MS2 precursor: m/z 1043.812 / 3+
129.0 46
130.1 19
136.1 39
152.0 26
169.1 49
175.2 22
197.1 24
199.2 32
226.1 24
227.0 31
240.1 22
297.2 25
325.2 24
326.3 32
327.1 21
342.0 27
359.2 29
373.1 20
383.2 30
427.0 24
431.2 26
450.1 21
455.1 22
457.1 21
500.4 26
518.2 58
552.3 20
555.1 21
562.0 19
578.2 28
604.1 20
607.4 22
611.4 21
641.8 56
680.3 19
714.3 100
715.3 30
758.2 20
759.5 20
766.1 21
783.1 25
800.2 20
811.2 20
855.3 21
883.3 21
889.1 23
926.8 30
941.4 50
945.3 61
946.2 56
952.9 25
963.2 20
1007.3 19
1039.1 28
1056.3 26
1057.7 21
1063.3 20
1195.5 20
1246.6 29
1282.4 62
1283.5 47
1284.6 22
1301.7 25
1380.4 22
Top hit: no peptide assigned
Precursor neutral mass: 3128.414 Da

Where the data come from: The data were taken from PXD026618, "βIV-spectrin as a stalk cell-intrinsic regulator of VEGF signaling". Derived from Mus musculus. The sample: material: endothelial cells; extract: phosphopeptide enrichment, TiO2. The measurements were made on Orbitrap Fusion Lumos. MS2 resolution: low (0.5 m/z tolerance).